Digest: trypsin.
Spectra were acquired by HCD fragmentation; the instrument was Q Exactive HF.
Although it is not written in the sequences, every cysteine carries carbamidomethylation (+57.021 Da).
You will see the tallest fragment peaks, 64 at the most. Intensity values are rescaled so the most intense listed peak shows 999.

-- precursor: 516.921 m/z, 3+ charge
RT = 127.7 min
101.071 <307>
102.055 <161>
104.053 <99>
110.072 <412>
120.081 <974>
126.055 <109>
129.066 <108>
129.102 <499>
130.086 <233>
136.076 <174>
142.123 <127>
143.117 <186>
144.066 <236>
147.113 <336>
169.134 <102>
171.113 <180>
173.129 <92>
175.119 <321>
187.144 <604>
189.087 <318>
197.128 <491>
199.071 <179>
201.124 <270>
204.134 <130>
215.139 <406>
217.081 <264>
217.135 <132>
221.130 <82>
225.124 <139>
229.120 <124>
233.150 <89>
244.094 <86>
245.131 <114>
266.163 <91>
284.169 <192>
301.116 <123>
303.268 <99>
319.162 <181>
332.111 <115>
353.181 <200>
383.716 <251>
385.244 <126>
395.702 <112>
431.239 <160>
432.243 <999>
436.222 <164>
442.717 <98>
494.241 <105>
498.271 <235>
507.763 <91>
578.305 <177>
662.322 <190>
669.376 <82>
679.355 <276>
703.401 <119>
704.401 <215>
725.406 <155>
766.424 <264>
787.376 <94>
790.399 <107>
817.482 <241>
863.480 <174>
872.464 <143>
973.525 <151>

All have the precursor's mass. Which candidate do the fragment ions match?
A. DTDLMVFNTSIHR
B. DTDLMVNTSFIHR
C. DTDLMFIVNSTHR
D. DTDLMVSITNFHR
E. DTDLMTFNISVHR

Final answer: E, DTDLMTFNISVHR. Matched b and y fragment ions: 4 for A, 4 for B, 4 for C, 4 for D and 7 for E.

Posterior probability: 0.99
Fragment assignments:
120.081  imm(F)
110.072  imm(H)
175.119  y1
189.087  a2
217.081  b2
498.271  y4
199.071  b2-H2O
725.406  y6
973.525  y8
872.464  y7
332.111  b3
104.053  imm(M)